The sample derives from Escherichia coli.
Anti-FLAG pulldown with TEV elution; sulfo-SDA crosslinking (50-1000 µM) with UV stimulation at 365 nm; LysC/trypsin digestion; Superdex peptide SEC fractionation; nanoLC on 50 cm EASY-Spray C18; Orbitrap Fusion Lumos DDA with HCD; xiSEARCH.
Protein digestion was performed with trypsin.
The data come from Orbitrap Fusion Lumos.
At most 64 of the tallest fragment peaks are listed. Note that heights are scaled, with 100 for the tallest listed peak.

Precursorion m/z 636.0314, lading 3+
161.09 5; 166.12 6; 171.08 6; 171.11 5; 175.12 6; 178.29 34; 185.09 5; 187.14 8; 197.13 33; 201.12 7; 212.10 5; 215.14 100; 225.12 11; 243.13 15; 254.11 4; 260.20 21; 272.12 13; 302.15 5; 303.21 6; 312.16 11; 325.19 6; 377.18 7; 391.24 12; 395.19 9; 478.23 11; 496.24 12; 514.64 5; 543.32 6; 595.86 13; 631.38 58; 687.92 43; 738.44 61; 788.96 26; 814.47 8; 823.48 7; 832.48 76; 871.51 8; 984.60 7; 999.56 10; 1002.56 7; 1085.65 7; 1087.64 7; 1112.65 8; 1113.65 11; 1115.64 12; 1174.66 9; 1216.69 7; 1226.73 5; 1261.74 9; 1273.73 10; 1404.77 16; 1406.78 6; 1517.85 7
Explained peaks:
- y2+, 260.20
- y3+, 391.24
- y10++, 595.86
- y11+, 1261.74
- y11++, 631.38
- y12++, 687.92
- y13++, 738.44
- y14++, 788.96
- y15++, 832.48
- b2+, 243.13
- y15-H2O++, 823.48
- b2-H2O+, 225.12
- b3-H2O+, 312.16
- a2+, 215.14
- IS internal, 201.12
Peptide: EISTTIAFVRALNVMLK - 99%
Molecular formula: C86H148N22O24S | Error: -1.8 ppm | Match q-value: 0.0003 | Source protein: Pyruvate dehydrogenase E1 component (aceE, P0AFG9) | Residues: 492-508 | Precursor neutral mass: 1905.072 Da | Order taken from the database: E1-I2, F8-V14, L16-K17